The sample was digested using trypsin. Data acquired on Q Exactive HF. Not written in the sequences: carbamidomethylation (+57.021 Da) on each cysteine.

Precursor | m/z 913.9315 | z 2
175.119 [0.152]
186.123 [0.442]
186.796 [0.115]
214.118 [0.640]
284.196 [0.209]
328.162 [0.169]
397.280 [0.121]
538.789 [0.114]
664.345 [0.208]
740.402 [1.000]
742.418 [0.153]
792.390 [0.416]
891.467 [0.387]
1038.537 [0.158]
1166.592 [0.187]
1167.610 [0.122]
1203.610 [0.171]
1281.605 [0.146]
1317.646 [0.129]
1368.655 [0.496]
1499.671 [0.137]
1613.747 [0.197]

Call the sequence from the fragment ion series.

Precursor m/z = 913.9315, charge = 2+, neutral mass = 1825.848 Da.

y ladder, read from the C-terminal end, beginning with water plus a proton (19.018):
y1 175.119: +156.101 = R
y? 664.345: +489.226 = residues not identified by this step
y? 792.390: +128.045 = Q
y? 891.467: +99.077 = V
y? 1038.537: +147.070 = F
y? 1166.592: +128.055 = Q
y? 1281.605: +115.013 = D
y? 1368.655: +87.050 = S
y? 1613.747: +245.092 = a gap that could be M + N
From the final y ion to the whole peptide (MH+): 213.11 = a gap that could be G + R, or N + V

b ladder, read from the N-terminal end, beginning with a proton (1.007):
b2 214.118: +213.111 = a gap that could be G + R, or N + V
b3 328.162: +114.044 = N

Across the two ladders, b 328.162 to the complement of y 1368.655: 131.05 = M

The steps fix [213.111 Da]NMSDQFVQ[489.226 Da]R, where a mass stands for residues that they leave open.

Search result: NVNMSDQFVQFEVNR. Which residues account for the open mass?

213.111: NV, 213.111 by calculation
489.226: FEVN, 489.222 by calculation
Total: 1825.842 Da calculated, 1825.848 Da from the precursor.

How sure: 99%
Annotation: y1 at 175.119, a2 at 186.123, b2 at 214.118, b3 at 328.162, y5 at 664.345, y6 at 792.390, y7 at 891.467, y8 at 1038.537, y9 at 1166.592, y10 at 1281.605, y11 at 1368.655, y12 at 1499.671, y13 at 1613.747